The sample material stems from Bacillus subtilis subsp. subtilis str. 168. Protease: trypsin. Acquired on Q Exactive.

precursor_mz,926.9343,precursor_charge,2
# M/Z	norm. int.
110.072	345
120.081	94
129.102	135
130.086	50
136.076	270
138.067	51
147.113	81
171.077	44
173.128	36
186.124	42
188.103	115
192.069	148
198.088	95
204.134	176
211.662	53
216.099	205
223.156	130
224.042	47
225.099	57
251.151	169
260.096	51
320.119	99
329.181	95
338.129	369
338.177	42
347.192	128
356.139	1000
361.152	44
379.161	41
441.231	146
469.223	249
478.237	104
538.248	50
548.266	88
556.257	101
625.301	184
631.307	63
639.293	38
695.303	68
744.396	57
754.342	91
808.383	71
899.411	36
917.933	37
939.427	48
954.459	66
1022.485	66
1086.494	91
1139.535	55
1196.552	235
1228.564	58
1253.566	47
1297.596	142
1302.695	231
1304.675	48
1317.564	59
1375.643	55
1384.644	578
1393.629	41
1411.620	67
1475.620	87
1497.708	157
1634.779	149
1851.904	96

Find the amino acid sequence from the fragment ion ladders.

For precursor m/z 926.9343 and charge 2+: neutral mass 1851.854 Da.

The y series is read from the C-terminus and starts from water plus a proton (19.018):
y1 147.113: +128.095 = K
y2 204.134: +57.021 = G
y3 347.192: +143.058 = E(+14.02)
y4 478.237: +131.045 = M
y5 625.301: +147.064 = F
y6 754.342: +129.041 = E
y8 954.459: +200.117 = maybe L/I + S, or T + V; order not shown
y? 1139.535: +185.076 = maybe A + N, or G + Q; order not shown
y? 1196.552: +57.017 = G
y? 1297.596: +101.044 = T
y? 1384.644: +87.048 = S
y? 1634.779: +250.135 = maybe H + L/I; order not shown
Subtract the last y ion from the whole peptide (MH+): 218.08 = maybe A + M(+15.99), or M + S; order not shown

b-ion series, N-terminus onward, starting at 1.007 (a proton):
b? 356.139: +355.132 = unidentified residues
b? 469.223: +113.084 = L/I
b? 556.257: +87.034 = S
b? 899.411: +343.154 = unidentified residues
b? 1228.564: +329.153 = unidentified residues
b? 1375.643: +147.079 = F

From b 356.139, y 1634.779 and the neutral mass: 137.05 = H

Partial sequence: <gap 218.08>HLSTG<gap 185.076><gap 200.117>EFME[Methyl]GK. Any L could be I.

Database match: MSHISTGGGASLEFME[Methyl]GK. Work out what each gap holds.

MS weighs 218.073, for the gap of 218.08.
GGA weighs 185.080, for the gap of 185.076.
SL weighs 200.116, for the gap of 200.117.
The whole peptide comes to 1851.850 Da, against 1851.854 measured.

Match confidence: 0.90
Matched peaks:
| m/z | ion |
|---|---|
| 110.07 | imm. H |
| 120.08 | imm. F |
| 129.10 | y1-18 |
| 130.09 | y1-17 |
| 147.11 | y1 |
| 186.12 | y2-18 |
| 198.09 | int(TGG-18) |
| 204.13 | y2 |
| 216.10 | int(TGG) |
| 223.16 | int(HI-28) |
| 225.10 | int(SH) |
| 251.15 | int(HI) |
| 329.18 | y3-18 |
| 338.13 | b3-18 |
| 347.19 | y3 |
| 356.14 | b3 |
| 441.23 | a4 |
| 469.22 | b4 |
| 478.24 | y4 |
| 538.25 | b5-18 |
| 556.26 | b5 |
| 625.30 | y5 |
| 639.29 | b6-18 |
| 754.34 | y6 |
| 899.41 | b10 |
| 917.93 | p-18^2 |
| 954.46 | y8 |
| 1139.54 | y11 |
| 1196.55 | y12 |
| 1228.56 | b13 |
| 1297.60 | y13 |
| 1375.64 | b14 |
| 1384.64 | y14 |
| 1497.71 | y15 |
| 1634.78 | y16 |